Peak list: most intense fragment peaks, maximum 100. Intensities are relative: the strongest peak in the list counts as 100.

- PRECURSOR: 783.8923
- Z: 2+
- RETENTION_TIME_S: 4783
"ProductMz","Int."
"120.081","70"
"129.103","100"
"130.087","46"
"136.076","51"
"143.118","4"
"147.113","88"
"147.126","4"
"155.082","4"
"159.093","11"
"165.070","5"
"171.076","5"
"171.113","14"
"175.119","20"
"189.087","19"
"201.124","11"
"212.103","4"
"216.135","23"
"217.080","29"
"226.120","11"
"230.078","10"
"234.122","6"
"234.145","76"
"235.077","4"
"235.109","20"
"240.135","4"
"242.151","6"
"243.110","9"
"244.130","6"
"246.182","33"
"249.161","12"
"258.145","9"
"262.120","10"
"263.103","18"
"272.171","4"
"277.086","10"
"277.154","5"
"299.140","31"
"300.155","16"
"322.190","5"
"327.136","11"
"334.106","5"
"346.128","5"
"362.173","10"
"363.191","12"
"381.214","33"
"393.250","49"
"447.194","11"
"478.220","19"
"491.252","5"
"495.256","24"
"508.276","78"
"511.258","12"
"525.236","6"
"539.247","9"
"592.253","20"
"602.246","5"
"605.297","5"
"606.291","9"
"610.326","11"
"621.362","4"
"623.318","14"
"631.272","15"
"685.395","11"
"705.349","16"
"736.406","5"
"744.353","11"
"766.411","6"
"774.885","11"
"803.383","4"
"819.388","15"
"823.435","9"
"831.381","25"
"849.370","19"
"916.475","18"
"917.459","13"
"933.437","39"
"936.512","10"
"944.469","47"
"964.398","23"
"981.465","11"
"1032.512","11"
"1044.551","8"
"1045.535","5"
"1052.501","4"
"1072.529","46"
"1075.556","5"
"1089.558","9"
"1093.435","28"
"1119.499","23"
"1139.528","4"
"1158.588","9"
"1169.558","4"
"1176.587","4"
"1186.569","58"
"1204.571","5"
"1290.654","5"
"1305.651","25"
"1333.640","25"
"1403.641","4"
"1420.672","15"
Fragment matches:
mz,ion
147.113,y(1)
234.145,y(2)
381.214,y(3)
495.256,y(4)
623.318,y(5)
736.406,y(6)
823.435,y(7)
936.512,y(8)
217.080,b(2)
346.128,b(3)
631.272,b(5)
744.353,b(6)
831.381,b(7)
944.469,b(8)
1072.529,b(9)
1186.569,b(10)
1333.640,b(11)
1420.672,b(12)
129.103,y(1)-H2O
130.087,y(1)-NH3
216.135,y(2)-H2O
606.291,y(5)-NH3
1403.641,b(12)-NH3
189.087,a(2)
916.475,a(8)
1305.651,a(11)
774.885,parent-H2O++
201.124,internal LS
235.109,internal FS
242.151,internal IQ
243.110,internal QN
262.120,internal NF
120.081,F immonium
Proposed sequence: SEEERLSIQNFSK
ID confidence: 0.99
PTMs: none
Monoisotopic mass: 1565.7686 Da
Precursor mass error: +1.0 ppm
Share of listed intensity explained: 52%
Bonds covered: 10 of 12
Measured neutral mass: 1565.770 Da

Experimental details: Source species: Homo sapiens. Recorded for this sample: material: cell line; strain: JHOS4. The protease used was trypsin. Fragmentation technique: HCD.